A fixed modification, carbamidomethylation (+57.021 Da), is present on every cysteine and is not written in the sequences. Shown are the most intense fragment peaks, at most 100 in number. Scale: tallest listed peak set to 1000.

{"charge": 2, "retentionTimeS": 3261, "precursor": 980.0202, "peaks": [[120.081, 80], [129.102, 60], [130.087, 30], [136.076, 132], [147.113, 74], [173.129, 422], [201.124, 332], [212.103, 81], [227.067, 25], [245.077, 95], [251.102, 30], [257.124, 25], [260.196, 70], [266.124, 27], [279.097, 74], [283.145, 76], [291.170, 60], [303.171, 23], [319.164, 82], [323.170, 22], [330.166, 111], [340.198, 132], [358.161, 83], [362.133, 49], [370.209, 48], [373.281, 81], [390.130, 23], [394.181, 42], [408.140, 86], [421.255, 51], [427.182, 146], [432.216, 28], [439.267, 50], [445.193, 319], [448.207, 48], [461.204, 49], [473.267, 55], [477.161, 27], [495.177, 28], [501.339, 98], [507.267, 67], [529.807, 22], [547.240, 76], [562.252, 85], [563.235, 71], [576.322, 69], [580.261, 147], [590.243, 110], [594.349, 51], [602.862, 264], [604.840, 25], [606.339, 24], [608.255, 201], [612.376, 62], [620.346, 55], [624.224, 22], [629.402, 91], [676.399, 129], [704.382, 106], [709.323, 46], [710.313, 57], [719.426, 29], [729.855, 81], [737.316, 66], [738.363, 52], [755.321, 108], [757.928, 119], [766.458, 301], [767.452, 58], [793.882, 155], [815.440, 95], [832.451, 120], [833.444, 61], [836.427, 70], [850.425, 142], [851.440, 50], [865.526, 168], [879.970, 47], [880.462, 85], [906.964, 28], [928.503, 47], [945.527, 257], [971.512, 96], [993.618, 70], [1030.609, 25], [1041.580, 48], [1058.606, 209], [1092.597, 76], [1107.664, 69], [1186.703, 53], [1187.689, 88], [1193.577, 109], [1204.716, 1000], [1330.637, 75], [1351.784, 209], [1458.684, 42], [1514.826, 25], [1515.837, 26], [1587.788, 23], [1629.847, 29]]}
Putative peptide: SLEDYFPNKVHQQLIK (confidence 99%)
Monoisotopic mass: 1958.0262 Da
Error: -0.2 ppm
Bonds covered: 14 of 15
From protein: Small ribosomal subunit protein uS9 (rpsI, P9WH25)
Position in protein: 55-70
Observed mass: 1958.026 Da
What each peak is:
mz,ion
120.081,immonium F
129.102,y1-18
130.087,y1-17
136.076,immonium Y
147.113,y1
173.129,a2
201.124,b2
212.103,internal PN
227.067,internal ED-18
245.077,internal ED
251.102,internal DY-28
257.124,internal QQ
260.196,y2
266.124,internal HQ
279.097,internal DY
330.166,b3
340.198,internal PNK
358.161,internal LED
370.209,internal QQL
373.281,y3
390.130,internal EDY-18
394.181,internal HQQ
408.140,internal EDY
427.182,b4-18
439.267,internal PNKV
445.193,b4
501.339,y4
507.267,internal HQQL
576.322,internal PNKVH
580.261,a5
590.243,b5-18
594.349,y10-17^2
602.862,y10^2
608.255,b5
612.376,y5-17
629.402,y5
676.399,y11^2
704.382,internal PNKVHQ
729.855,b12^2
737.316,b6-18
755.321,b6
757.928,y12^2
766.458,y6
767.452,y6 13C
793.882,b13^2
815.440,y13^2
850.425,b14^2
865.526,y7
879.970,y14^2
880.462,y14^2 13C
906.964,b15^2
971.512,p-17^2
993.618,y8
1107.664,y9
1187.689,y10-17
1193.577,b10
1204.716,y10
1330.637,b11
1351.784,y11
1458.684,b12

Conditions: Organism: Mycobacterium tuberculosis TBR27. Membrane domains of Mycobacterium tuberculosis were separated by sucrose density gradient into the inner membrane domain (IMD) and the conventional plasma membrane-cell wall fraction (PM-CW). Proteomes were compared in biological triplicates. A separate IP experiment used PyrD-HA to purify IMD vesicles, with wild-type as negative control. Sample conditions: material: inner membrane domain fraction; medium: Middlebrook 7H9 with OADC. Digestion: trypsin. Mass spectrometer used: Q Exactive.